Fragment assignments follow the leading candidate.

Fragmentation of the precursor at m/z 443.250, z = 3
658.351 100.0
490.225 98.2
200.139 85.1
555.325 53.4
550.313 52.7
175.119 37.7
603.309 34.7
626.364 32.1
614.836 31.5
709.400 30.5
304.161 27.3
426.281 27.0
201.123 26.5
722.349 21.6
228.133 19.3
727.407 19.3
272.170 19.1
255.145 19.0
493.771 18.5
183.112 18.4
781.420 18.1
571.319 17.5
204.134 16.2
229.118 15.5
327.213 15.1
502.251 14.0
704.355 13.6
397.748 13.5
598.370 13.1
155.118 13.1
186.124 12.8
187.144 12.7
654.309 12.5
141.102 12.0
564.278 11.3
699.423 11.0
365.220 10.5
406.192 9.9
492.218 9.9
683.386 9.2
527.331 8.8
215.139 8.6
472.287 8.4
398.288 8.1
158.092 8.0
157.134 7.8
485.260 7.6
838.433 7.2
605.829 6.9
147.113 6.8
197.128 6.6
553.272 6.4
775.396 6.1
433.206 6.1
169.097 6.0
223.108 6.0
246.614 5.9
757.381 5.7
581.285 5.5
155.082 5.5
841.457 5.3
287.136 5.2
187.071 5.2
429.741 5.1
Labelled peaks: 158.092 [y1-17]; 175.119 [y1]; 201.123 [a2]; 228.133 [y4-17^2]; 229.118 [b2]; 365.220 [y6^2]; 429.741 [y7^2]; 472.287 [y4]; 485.260 [y8-17^2]; 493.771 [y8^2]; 550.313 [y9^2]; 605.829 [y10-18^2]; 614.836 [y10^2]; 838.433 [b7-18]; 841.457 [y7-17]
ID: VEIQETRPLSR, probability 0.99
Modifications: none | Molecular formula: C56H98N18O19 | Explained intensity: 22% | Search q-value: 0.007 | Protein: Small ribosomal subunit protein uS17 (rpsQ, Q1LI46) | Protein's organism: Cupriavidus metallidurans
Likely also present: RAVVEATLGEER (3+), giving 304.161 [y2]; 327.213 [b3]; 426.281 [b4]; 433.206 [y3]; 490.225 [y4]; 555.325 [b5]; 603.309 [y5]; 626.364 [b6]; 704.355 [y6]; 727.407 [b7]; 775.396 [y7]

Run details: Biological source: Cupriavidus metallidurans CH34. Conditions of this sample: medium: Tris-buffered mineral salt medium with sodium gluconate. Digested with trypsin. Note that the data were acquired on Orbitrap Exploris 480 with HCD fragmentation.